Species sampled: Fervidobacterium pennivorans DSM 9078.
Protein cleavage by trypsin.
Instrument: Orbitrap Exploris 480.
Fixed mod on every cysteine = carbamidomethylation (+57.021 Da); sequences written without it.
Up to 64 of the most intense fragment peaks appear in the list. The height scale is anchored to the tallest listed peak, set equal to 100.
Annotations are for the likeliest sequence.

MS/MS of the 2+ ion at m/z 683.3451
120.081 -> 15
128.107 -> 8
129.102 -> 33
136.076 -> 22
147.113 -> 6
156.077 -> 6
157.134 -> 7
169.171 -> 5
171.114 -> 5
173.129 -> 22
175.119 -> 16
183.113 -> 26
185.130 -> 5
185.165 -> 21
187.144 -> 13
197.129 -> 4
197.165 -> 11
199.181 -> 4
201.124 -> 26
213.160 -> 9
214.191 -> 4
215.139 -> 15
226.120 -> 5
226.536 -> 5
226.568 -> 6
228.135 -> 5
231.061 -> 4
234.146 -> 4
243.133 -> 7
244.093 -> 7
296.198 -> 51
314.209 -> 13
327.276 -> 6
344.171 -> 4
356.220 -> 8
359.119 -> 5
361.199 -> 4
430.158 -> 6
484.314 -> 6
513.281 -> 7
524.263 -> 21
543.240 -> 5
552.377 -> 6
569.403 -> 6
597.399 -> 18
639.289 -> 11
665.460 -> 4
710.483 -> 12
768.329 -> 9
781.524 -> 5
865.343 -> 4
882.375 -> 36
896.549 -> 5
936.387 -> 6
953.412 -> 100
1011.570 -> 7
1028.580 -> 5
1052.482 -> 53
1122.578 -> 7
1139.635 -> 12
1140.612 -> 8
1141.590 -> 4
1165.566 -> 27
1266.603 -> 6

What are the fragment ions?
y(1) +R: 175.119
y(2) +W: 361.199
y(3) +Y: 524.263
y(4) +N(deam): 639.289
y(5) +E: 768.329
y(6) +N: 882.375
y(7) +A: 953.412
y(8) +V: 1052.482
y(9) +L: 1165.566
y(10) +T: 1266.603
b(2) +VT: 201.124
b(3) +L: 314.209
b(5) +VA: 484.314
y(2)-17: 344.171
y(6)-17: 865.343
y(7)-17: 936.387
b(2)-18: 183.113
b(3)-18: 296.198
a(2): 173.129
int(VA): 171.114
int(LV-28): 185.165
int(TL-28): 187.144
int(TL-18): 197.129
int(LV): 213.160
int(TL): 215.139
int(NE): 244.093
int(NEN(deam)): 359.119
int(ANEN(deam)): 430.158
immonium Y: 136.076

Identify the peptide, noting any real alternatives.
VTLVANEN(deam)YWR
How sure: 99%

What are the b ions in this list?
b2, b3 and b5.